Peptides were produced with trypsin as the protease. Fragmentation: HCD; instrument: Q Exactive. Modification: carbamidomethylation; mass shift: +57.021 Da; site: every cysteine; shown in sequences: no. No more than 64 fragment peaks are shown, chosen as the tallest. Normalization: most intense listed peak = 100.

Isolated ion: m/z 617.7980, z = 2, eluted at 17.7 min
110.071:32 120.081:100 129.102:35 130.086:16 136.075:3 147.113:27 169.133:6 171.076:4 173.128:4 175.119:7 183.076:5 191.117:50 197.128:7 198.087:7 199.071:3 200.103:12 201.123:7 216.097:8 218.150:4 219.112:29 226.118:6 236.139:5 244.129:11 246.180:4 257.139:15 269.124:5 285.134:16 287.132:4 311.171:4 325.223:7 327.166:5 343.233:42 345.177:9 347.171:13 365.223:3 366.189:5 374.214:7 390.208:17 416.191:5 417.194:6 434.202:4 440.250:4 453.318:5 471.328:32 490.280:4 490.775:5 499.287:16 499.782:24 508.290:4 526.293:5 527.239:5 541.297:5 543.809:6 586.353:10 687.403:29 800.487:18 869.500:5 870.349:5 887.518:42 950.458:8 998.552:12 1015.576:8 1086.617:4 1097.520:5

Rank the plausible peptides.
HFVEQNDFAK - 0.99

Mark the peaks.
120.081 is Imm-F, 129.102 is y1-H2O, 110.071 is Imm-H, 147.113 is y1, 285.134 is b2, 130.086 is y1-NH3, 257.139 is a2, 950.458 is y8, 201.123 is y2-NH3, 417.194 is y7-H2O^2+, 1097.520 is y9, 366.189 is b3-H2O, 218.150 is y2

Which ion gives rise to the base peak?
m/z 120.081: Imm-F, the immonium ion of phenylalanine.